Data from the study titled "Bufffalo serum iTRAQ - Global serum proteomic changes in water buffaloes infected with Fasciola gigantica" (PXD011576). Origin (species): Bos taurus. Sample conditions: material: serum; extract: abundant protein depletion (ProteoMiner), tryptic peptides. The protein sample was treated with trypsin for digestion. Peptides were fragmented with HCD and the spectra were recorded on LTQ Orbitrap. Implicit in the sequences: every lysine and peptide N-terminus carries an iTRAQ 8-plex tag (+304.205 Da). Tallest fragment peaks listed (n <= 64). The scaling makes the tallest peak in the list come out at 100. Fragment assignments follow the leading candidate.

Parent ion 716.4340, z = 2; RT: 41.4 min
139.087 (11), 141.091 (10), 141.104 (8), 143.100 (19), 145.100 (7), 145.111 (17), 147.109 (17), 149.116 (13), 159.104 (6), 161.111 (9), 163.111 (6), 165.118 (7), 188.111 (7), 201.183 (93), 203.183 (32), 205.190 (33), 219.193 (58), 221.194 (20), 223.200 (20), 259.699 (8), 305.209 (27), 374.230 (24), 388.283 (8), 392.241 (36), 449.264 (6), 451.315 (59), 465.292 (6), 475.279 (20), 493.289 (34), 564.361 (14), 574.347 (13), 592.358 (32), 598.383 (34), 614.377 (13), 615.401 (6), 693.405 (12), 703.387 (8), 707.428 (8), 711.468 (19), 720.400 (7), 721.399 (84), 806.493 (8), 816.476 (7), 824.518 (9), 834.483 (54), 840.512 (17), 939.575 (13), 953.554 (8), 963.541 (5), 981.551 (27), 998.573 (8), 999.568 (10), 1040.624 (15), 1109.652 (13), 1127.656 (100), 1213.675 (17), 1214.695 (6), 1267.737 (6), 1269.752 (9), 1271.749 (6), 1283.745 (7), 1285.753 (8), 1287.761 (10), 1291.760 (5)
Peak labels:
  305.209 whole tag
  392.241 b1
  451.315 y1
  465.292 a2
  475.279 b2-H2O
  493.289 b2
  564.361 a3
  574.347 b3-H2O
  592.358 b3
  598.383 y2
  693.405 a4
  703.387 b4-H2O
  707.428 parent-H2O^2
  711.468 y3
  721.399 b4
  806.493 a5
  816.476 b5-H2O
  834.483 b5
  840.512 y4
  939.575 y5
  953.554 a6
  963.541 b6-H2O
  981.551 b6
  1040.624 y6
Top hit: STVELFK
Probability correct: 50%
Runners-up: STVEIFK (prob. 50%)
These differ only by I and L, which have the same mass.
Measured neutral mass: 1430.853 Da